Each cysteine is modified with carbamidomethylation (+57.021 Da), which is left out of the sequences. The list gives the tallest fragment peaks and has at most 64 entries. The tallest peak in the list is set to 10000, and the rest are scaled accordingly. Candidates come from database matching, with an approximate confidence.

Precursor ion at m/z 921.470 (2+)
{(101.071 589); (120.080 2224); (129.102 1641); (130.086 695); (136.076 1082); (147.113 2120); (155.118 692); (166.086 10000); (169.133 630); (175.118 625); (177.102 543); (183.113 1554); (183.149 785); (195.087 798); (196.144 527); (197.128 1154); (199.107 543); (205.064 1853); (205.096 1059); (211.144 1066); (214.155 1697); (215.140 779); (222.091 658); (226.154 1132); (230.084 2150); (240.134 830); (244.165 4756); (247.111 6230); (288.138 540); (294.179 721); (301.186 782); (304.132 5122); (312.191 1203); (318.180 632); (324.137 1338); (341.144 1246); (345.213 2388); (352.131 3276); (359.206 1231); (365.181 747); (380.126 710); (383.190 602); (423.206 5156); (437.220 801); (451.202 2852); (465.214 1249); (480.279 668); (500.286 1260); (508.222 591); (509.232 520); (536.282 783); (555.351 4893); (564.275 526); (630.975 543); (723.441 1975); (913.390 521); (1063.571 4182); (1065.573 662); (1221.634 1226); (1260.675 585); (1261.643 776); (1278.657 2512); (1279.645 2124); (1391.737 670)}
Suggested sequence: VM[Oxidation]GFIGGTPENPAPITPK
Chance of being right: 99%
Modified residues: oxidation on M2
Chemical formula: C83H132N20O25S
Share of listed intensity explained: 70%
Bonds covered: 11 of 17
Order not fixed by the main ion series: V1-M2, G7-T8, P9-N11, P12-A13, P14-I15
Identified fragments: 120.080 [immonium F] | 129.102 [y1-H2O] | 130.086 [y1-NH3] | 147.113 [y1] | 177.102 [internal GF-CO] | 183.113 [b2-CH4SO] | 183.149 [internal PI-CO] | 197.128 [internal IT-H2O] | 199.107 [internal TP] | 205.064 [internal M[Oxidation]G] | 205.096 [internal GF] | 211.144 [internal PI] | 215.140 [internal IT] | 226.154 [y2-H2O] | 240.134 [b3-CH4SO] | 244.165 [y2] | 247.111 [b2] | 294.179 [internal PIT-H2O] | 304.132 [b3] | 312.191 [internal PIT] | 318.180 [internal GFI] | 341.144 [internal PEN] | 345.213 [y3] | 352.131 [internal M[Oxidation]GF] | 423.206 [a4] | 451.202 [b4] | 465.214 [internal M[Oxidation]GFI] | 480.279 [internal PAPIT] | 500.286 [b5-CH4SO] | 509.232 [internal PENPA] | 555.351 [y5] | 564.275 [b5] | 723.441 [y7] | 1063.571 [y10] | 1221.634 [y12] | 1260.675 [y13-H2O] | 1261.643 [y13-NH3] | 1278.657 [y13] | 1391.737 [y14]

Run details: The digest was prepared with trypsin. Peptides were fragmented with HCD and the spectra were recorded on Q Exactive.